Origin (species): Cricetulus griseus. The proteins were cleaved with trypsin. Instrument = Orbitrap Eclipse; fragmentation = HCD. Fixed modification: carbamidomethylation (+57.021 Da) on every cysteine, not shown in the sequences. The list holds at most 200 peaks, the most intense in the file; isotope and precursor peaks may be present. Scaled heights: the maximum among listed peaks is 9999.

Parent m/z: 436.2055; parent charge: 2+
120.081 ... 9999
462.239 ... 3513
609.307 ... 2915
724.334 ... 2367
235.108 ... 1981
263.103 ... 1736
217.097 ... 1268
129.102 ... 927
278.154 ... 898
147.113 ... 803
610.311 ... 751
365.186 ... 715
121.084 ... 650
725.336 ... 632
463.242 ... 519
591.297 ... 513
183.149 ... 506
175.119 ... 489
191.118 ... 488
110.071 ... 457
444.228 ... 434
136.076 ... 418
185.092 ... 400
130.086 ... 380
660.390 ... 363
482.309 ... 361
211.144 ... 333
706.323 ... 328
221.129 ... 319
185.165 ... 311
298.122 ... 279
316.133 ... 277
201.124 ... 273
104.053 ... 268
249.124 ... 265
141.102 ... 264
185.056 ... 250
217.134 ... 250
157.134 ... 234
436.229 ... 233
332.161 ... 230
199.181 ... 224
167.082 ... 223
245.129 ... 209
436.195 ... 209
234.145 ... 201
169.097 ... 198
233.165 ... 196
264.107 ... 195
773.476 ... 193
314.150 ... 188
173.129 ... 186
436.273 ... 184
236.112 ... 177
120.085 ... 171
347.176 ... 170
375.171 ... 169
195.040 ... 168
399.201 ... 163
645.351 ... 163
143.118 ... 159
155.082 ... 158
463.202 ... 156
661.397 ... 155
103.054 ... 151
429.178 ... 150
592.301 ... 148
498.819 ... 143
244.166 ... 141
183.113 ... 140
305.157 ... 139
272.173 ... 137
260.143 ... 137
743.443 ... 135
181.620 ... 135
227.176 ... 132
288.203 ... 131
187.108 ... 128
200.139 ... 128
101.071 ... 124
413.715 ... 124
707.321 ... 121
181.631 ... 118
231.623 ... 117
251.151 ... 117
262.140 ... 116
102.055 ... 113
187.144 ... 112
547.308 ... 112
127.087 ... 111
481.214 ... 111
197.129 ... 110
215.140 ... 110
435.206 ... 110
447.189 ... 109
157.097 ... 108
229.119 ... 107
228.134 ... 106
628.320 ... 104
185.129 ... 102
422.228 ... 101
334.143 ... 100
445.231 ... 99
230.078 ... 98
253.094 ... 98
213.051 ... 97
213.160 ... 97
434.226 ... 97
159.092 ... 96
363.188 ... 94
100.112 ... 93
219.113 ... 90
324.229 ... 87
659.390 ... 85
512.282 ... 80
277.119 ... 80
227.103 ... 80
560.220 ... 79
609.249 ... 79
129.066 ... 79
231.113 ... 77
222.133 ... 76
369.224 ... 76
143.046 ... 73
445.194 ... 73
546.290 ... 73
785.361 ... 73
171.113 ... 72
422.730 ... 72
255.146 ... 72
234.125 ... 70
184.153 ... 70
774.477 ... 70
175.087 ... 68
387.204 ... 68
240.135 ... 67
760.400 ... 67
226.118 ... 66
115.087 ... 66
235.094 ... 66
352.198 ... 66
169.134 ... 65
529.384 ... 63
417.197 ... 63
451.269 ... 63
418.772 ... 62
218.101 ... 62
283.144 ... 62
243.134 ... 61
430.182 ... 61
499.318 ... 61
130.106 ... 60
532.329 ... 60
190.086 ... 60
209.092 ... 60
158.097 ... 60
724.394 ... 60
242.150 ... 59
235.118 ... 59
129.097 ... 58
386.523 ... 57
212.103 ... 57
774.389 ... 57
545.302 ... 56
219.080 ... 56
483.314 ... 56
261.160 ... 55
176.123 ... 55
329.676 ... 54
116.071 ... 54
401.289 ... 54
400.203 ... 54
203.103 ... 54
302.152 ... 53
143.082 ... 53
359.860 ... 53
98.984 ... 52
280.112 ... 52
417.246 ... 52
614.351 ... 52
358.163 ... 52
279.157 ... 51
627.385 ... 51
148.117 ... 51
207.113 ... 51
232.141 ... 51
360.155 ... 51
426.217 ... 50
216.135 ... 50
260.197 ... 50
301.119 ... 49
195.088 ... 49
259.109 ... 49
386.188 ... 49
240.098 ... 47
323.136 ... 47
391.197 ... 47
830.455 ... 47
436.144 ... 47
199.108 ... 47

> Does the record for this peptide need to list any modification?
No modifications to list.

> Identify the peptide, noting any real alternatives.
FDFPSMK
Probability: 0.99

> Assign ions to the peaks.
104.053: immonium M | 120.081: immonium F | 121.084: immonium F M+1 | 129.102: y1-H2O+ | 130.086: y1-NH3+ | 130.106: y1-H2O+ M+1 | 147.113: y1+ | 148.117: y1+ M+1 | 157.097: PS-CO internal | 167.082: PS-H2O internal | 185.092: PS internal | 217.134: FP-CO internal | 219.080: SM internal | 231.623: y4++ | 235.108: a2+ | 236.112: a2+ M+1 | 245.129: FP internal | 260.143: y2-H2O+ | 263.103: b2+ | 264.107: b2+ M+1 | 278.154: y2+ | 279.157: y2+ M+1 | 298.122: PSM-H2O internal | 305.157: y5++ | 314.150: FPS-H2O internal | 316.133: PSM internal | 332.161: FPS internal | 347.176: y3-H2O+ | 360.155: DFP internal | 365.186: y3+ | 444.228: y4-H2O+ | 445.231: y4-H2O+ M+1 | 447.189: DFPS internal | 462.239: y4+ | 463.202: FPSM internal | 463.242: y4+ M+1 | 591.297: y5-H2O+ | 592.301: y5-H2O+ M+1 | 609.307: y5+ | 610.311: y5+ M+1 | 706.323: y6-H2O+ | 707.321: y6-H2O+ M+1 | 724.334: y6+ | 725.336: y6+ M+1

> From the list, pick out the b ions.
b2.

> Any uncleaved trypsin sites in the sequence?
No.

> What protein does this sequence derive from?
Lactoylglutathione lyase (Glo1, A0A8C2M2N2), residues 61 to 67 (other genes whose proteins hold it: 1).